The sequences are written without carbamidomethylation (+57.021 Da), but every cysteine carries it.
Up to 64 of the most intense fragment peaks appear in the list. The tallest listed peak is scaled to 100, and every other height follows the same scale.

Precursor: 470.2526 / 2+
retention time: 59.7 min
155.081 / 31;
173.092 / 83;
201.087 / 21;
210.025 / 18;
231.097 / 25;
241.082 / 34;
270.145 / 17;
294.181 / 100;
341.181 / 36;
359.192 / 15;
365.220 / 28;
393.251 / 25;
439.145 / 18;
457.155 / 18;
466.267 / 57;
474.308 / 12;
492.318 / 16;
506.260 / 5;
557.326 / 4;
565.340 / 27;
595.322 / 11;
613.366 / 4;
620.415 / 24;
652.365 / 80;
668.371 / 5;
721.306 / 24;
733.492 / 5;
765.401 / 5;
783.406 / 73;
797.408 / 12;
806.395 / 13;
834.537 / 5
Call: GVMSVTAFK, probability 0.99
Chemical formula: C42H70N10O12S | Mass error: +1.2 ppm | Explained intensity: 59% | Backbone bonds with an ion: 6 of 8 | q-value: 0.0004 | Source protein: Alpha-2-HS-glycoprotein 2 (ahsg2, A0A1S3R078) | Position in protein: 122-130 | Species: Salmo salar | Observed mass: 938.491 Da | Order not fixed by the main ion series: G1-V2, F8-K9
Fragment assignments:
155.081 / 31 (internal-TA-H2O);
173.092 / 83 (internal-TA);
201.087 / 21 (none);
210.025 / 18 (none);
231.097 / 25 (none);
241.082 / 34 (none);
270.145 / 17 (none);
294.181 / 100 (y2);
341.181 / 36 (none);
359.192 / 15 (internal-SVTA);
365.220 / 28 (y3);
393.251 / 25 (none);
439.145 / 18 (none);
457.155 / 18 (none);
466.267 / 57 (y4);
474.308 / 12 (none);
492.318 / 16 (none);
506.260 / 5 (none);
557.326 / 4 (none);
565.340 / 27 (y5);
595.322 / 11 (none);
613.366 / 4 (none);
620.415 / 24 (none);
652.365 / 80 (y6);
668.371 / 5 (none);
721.306 / 24 (none);
733.492 / 5 (none);
765.401 / 5 (y7-H2O);
783.406 / 73 (y7);
797.408 / 12 (none);
806.395 / 13 (none);
834.537 / 5 (none)

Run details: organism=Salmo salar. The sample: material: blood plasma. The proteins had been digested by trypsin. The spectra were recorded on Q Exactive.